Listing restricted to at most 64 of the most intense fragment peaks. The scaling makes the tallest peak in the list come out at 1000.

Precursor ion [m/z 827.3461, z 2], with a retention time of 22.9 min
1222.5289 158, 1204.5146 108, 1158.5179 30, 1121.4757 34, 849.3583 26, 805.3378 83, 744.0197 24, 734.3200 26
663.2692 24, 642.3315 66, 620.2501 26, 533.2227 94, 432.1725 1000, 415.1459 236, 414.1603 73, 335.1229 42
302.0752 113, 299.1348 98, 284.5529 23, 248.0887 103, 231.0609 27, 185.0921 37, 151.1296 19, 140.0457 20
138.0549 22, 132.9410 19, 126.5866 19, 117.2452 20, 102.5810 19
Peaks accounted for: y2 at 248.0887, y3 at 335.1229, y4 at 432.1725, y5 at 533.2227, y6 at 620.2501, y8 at 849.3583, b5 at 663.2692, b7 at 805.3378, b10 at 1121.4757, b11 at 1222.5289, y2-NH3 at 231.0609, y4-H2O at 414.1603, y4-NH3 at 415.1459, b11-H2O at 1204.5146, internal-PS at 185.0921, internal-PSN at 299.1348
What it could be:
- M[Oxidation]KEEEAATQSTPSND	confident, 99%
Formula: C64H104N18O31S; Calculated monoisotopic mass: 1652.6836 Da; Precursor mass error: -3.6 ppm; Cleavages seen: 7 of 14; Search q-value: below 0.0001; Species: Liquorilactobacillus hordei; Neutral mass: 1652.678 Da; Order not fixed by the main ion series: M1-E5, T8-Q9, N14-D15

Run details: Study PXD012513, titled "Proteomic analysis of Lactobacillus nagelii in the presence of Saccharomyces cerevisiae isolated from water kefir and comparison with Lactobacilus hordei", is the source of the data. Cultures TCA-precipitated, acetone washed, urea lysis with glass-bead disruption, DTT reduction, chloroacetamide alkylation, trypsin digestion, C18 desalting; nanoLC C18 120 min gradient on Q Exactive HF, data-dependent HCD, label-free. Sample conditions: organism: Liquorilactobacillus hordei; strain: TMW 1.1822; material: whole culture cells; treatment: none (single culture); time: 10 hour; medium: water kefir medium. The protease here was trypsin. How were the spectra acquired? On Q Exactive HF, using HCD.